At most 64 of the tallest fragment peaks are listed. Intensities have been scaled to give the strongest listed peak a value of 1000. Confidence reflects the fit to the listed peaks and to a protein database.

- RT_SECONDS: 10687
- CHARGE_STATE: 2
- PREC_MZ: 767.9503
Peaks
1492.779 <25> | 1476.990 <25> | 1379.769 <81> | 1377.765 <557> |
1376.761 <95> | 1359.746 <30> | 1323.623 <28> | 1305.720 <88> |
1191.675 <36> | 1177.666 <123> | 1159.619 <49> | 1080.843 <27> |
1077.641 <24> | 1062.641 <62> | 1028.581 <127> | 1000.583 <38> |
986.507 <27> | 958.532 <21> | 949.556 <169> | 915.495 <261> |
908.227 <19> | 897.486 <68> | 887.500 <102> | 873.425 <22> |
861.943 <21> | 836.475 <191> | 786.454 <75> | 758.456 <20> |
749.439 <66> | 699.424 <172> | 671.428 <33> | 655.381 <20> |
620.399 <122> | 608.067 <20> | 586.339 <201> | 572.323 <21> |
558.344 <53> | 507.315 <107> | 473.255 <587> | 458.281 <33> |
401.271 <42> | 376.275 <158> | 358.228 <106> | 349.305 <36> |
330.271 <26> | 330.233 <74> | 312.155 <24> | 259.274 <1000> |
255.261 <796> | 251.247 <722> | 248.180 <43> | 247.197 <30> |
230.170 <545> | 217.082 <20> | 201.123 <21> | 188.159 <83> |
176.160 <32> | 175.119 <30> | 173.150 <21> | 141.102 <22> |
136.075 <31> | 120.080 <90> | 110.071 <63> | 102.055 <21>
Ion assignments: 376.28 -> y1 | 507.32 -> y2 | 620.40 -> y3 | 749.44 -> y4 | 836.48 -> y5 | 949.56 -> y6 | 1062.64 -> y7 | 1177.67 -> y8 | 358.23 -> b1 | 473.26 -> b2 | 586.34 -> b3 | 699.42 -> b4 | 786.45 -> b5 | 915.50 -> b6 | 1028.58 -> b7 | 1159.62 -> b8 | 897.49 -> b6-H2O | 330.23 -> a1 | 558.34 -> a3 | 671.43 -> a4 | 758.46 -> a5 | 887.50 -> a6 | 1000.58 -> a7 | 102.06 -> imm(E) | 230.17 -> intact tag
First choice: [TMT6plex]-QDILSELMK[TMT6plex]
Est. probability: 0.99
Modified residues: a TMT 6/10/11-plex tag on the N-terminus and a TMT 6/10/11-plex tag on K9
Theoretical neutral mass: 1533.8842 Da
Mass error: +1.2 ppm
Explained intensity: 45%
Bonds covered: 8 of 8
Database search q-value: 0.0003
From protein: Calcium binding protein 39 (MGAL_10B079328, A0A8B6E768)
Measured neutral mass: 1533.886 Da

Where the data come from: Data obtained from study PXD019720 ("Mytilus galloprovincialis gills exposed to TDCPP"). The specimen is from Mytilus galloprovincialis. Sample conditions: run type: fraction series; material: gills; mixed conditions: control, solvent control (acetone) and TDCPP 10 µg/L at 7 and 28 days; extract: high pH reversed-phase peptide fraction; fraction: fraction 5. The peptides result from digestion with trypsin. The data come from LTQ Orbitrap Elite.